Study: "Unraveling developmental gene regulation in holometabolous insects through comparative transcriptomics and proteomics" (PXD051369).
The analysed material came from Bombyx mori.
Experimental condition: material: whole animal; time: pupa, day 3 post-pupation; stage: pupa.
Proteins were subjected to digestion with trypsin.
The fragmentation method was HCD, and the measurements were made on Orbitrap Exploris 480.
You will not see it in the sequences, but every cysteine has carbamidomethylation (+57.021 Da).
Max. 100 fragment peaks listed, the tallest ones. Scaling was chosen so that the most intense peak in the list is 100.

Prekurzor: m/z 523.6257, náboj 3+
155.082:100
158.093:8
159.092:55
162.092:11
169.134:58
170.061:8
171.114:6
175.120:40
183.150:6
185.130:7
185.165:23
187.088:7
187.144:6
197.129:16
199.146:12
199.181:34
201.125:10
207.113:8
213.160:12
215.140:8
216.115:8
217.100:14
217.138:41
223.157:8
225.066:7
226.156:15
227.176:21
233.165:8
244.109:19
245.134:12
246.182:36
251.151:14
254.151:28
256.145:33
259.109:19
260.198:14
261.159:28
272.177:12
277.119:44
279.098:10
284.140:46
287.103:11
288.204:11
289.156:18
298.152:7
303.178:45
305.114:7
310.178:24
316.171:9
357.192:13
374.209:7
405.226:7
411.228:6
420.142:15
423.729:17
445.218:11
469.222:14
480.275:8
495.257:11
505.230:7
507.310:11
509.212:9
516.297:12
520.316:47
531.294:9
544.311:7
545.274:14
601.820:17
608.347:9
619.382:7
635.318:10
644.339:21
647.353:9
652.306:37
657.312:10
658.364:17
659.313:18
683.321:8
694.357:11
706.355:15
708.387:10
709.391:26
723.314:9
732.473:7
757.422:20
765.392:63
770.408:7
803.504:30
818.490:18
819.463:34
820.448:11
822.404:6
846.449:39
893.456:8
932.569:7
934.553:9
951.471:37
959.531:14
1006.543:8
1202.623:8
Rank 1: GPVLGWLHTINAYK
Confidence: 99%
Mods: none | Share of listed intensity explained: 22% | Protein: Peptidase M20 dimerisation domain-containing protein (A0A8R2APB7) | Protein positions: 184-197 | Observed mass: 1567.855 Da | Order not shown by the fragments: G1-P2, G5-W6, N11-A12, Y13-K14
Interpreted peaks:
mz,ion
155.082,b2
159.092,imm(W)
846.449,y7
254.151,b3
709.391,y6
310.178,y2
658.364,y11(2+)
601.820,y10(2+)
423.729,y7(2+)
226.156,a3
959.531,y8
357.192,int. LGW
495.257,y4
608.347,y5
480.275,y8(2+)